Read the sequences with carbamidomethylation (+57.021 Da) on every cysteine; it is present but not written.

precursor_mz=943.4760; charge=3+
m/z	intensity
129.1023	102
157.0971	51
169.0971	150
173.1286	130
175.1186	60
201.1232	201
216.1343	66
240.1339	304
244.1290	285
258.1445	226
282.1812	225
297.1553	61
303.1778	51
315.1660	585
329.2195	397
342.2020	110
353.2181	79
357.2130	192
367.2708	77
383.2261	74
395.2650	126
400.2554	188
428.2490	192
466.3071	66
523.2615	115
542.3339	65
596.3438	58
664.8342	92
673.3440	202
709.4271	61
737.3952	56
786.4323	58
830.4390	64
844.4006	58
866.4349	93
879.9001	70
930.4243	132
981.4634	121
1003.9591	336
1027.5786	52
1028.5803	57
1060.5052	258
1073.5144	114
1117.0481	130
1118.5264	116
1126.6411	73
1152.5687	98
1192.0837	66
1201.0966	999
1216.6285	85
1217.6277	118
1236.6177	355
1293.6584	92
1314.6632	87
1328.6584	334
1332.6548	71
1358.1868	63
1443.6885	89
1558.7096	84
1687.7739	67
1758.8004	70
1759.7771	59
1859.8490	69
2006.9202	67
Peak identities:
- 129.1023: int. GV-CO
- 157.0971: int. GV
- 169.0971: int. AP
- 173.1286: a2
- 175.1186: y1
- 201.1232: b2
- 240.1339: b3-H2O
- 244.1290: int. SGV
- 258.1445: b3
- 282.1812: int. PAL
- 303.1778: y3
- 315.1660: int. SGVA
- 329.2195: a4
- 353.2181: int. APAL
- 357.2130: b4
- 395.2650: int. PALI
- 400.2554: a5
- 428.2490: b5
- 523.2615: y5
- 542.3339: int. PALIF
- 596.3438: b7
- 664.8342: y12^2
- 709.4271: b8
- 737.3952: y7
- 866.4349: y8
- 879.9001: y16^2
- 930.4243: y17^2
- 981.4634: y9
- 1003.9591: y18^2
- 1060.5052: y19^2
- 1117.0481: y20^2
- 1118.5264: y10
- 1152.5687: y21^2
- 1192.0837: y22-H2O^2
- 1201.0966: y22^2
- 1236.6177: y23^2
- 1314.6632: y25^2
- 1328.6584: y12
- 1358.1868: y26^2
- 1443.6885: y13
- 1558.7096: y14
- 1687.7739: y15
- 1758.8004: y16
- 1859.8490: y17
- 2006.9202: y18
Leading candidate: ISGVAPALIFTAEDDPLHDETIGYGAR
P(correct): 0.70
Other contenders: LSGVAPALLFTAEDDPLHDETLGYGAR (prob. 0.25)
These differ only by I and L, which have the same mass.
Observed mass: 2827.406 Da

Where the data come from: Enzyme used for proteolysis: trypsin. The instrument in this experiment was Orbitrap Exploris 480; ions were fragmented by HCD.